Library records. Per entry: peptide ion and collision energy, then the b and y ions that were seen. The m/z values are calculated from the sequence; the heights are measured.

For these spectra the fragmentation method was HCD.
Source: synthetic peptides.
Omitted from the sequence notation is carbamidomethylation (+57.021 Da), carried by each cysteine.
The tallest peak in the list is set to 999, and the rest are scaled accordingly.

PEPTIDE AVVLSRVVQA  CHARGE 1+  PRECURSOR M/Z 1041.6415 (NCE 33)
171.113	129	b2
218.114	59	y2
270.181	555	b3
383.265	279	b4
470.297	99	b5
572.352	59	y5
626.398	362	b6
659.383	72	y6
725.467	83	b7
772.468	64	y7
824.535	97	b8
871.536	41	y8
952.594	288	b9
970.604	999	y9

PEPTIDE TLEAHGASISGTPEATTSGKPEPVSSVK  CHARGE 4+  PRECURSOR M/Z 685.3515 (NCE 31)
147.113	138	y1
215.139	161	b2
333.213	32	y3
344.182	34	b3
384.188	50	b8^2
415.219	265	b4
420.245	50	y4
421.735	99	y8^2
440.730	29	b9^2
484.246	34	b10^2
512.757	37	b11^2
538.618	535	y16^3
552.278	72	b5
563.280	47	b12^2
572.300	48	y17^3
591.307	47	y18^3
608.333	67	y12^2
609.299	51	b6
616.366	139	y6
658.856	80	y13^2
676.328	208	b14^2
680.336	153	b7
694.375	286	y14^2
758.896	179	y15^2
767.368	282	b8
775.396	49	y24^3
807.423	999	y16^2
842.089	67	y26^3
842.462	359	y8
880.452	91	b9
886.457	99	y18^2
929.973	144	y19^2
967.484	62	b10
1024.506	103	b11
1114.610	40	y11
1125.553	139	b12
1387.743	35	y14

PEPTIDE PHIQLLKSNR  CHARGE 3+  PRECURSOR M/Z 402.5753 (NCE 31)
175.119	268	y1
235.119	607	b2
238.634	86	b4^2
252.648	120	y4^2
289.162	55	y2
295.176	23	b5^2
309.190	55	y5^2
348.203	93	b3
365.732	62	y6^2
376.194	799	y3
429.761	136	y7^2
476.262	415	b4
486.303	588	y8^2
504.289	999	y4
554.833	936	y9^2
589.346	327	b5
617.373	410	y5
702.430	49	b6
730.457	329	y6
858.516	373	y7
971.600	94	y8

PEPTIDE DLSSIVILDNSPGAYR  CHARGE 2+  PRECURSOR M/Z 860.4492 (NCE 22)
175.119	162	y1
229.118	81	b2
316.150	84	b3
338.182	196	y2
403.182	111	b4
466.241	55	y4
516.266	425	b5
563.294	608	y5
602.820	49	y11^2
615.335	736	b6
650.326	245	y6
728.419	546	b7
746.394	69	y14^2
764.369	303	y7
841.503	258	b8
879.396	999	y8
956.530	58	b9
992.480	984	y9
1105.564	869	y10
1157.605	224	b11
1204.632	733	y11
1317.716	72	y12

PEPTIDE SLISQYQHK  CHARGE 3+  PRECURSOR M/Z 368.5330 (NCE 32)
147.113	595	y1
201.123	556	b2
284.172	834	y2
314.207	22	b3
395.696	387	y6^2
412.230	127	y3
452.238	56	y7^2
575.294	612	y4
703.352	131	y5
790.384	999	y6

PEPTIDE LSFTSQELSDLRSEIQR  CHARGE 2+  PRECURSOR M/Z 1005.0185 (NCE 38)
175.119	999	y1
201.123	250	b2
303.178	81	y2
348.192	67	b3
416.262	391	y3
608.836	216	y10^2
632.336	404	y5
673.357	77	y11^2
780.902	211	y13^2
793.373	53	b7
901.521	472	y7
904.961	66	y15^2
948.477	178	y16^2

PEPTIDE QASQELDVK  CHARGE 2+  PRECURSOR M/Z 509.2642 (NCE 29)
147.113	361	y1
200.103	143	b2
246.181	999	y2
287.135	101	b3
361.208	264	y3
366.200	43	y6^2
409.716	90	y7^2
415.194	5	b4
445.235	11	y8^2
474.292	285	y4
544.236	14	b5
603.335	465	y5
657.320	5	b6
731.393	113	y6
772.347	25	b7
818.425	527	y7
871.416	15	b8
889.463	121	y8